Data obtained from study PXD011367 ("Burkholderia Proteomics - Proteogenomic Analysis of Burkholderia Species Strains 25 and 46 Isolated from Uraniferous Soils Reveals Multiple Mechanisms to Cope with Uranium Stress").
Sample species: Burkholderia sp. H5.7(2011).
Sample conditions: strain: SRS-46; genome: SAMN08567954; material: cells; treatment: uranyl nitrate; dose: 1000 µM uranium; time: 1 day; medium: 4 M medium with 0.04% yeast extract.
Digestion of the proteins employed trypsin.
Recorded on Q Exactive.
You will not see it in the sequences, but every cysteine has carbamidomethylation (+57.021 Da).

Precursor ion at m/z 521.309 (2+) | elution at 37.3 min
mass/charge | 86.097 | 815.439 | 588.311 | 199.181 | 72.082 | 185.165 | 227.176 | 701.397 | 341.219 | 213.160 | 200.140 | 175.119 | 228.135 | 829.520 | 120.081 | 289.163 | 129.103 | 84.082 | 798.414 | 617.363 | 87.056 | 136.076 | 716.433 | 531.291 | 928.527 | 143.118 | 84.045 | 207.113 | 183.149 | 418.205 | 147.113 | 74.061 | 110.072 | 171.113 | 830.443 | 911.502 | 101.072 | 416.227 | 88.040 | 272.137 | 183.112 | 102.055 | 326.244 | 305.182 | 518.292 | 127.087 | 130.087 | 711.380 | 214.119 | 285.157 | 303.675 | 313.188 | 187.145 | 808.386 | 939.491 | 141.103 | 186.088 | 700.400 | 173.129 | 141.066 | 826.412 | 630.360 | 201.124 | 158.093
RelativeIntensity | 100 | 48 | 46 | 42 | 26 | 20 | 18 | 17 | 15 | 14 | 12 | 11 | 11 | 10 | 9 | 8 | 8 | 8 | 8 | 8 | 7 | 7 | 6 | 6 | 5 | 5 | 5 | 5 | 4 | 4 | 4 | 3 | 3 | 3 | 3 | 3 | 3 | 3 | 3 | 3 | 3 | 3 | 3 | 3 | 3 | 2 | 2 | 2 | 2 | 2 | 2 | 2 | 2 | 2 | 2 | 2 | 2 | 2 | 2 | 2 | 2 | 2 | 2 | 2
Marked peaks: 175.119 -> y1 | 289.163 -> y2 | 418.205 -> y3 | 531.291 -> y4 | 588.311 -> y5 | 701.397 -> y6 | 815.439 -> y7 | 928.527 -> y8 | 227.176 -> b2 | 341.219 -> b3 | 158.093 -> y1-NH3 | 272.137 -> y2-NH3 | 798.414 -> y7-NH3 | 911.502 -> y8-NH3 | 199.181 -> a2 | 143.118 -> LG-CO internal | 171.113 -> LG internal | 200.140 -> LN-CO internal | 228.135 -> LN internal | 285.157 -> NLG internal | 84.045 -> E-H2O immonium | 86.097 -> L/I immonium | 87.056 -> N immonium | 102.055 -> E immonium
Suggested sequence: LLNLGLENR (confidence 99%)
Modifications: none | Formula: C45H80N14O14 | Monoisotopic mass: 1040.5978 Da | Intensity explained: 67% | Bond coverage: 8 of 8 | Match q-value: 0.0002 | Order taken from the database: none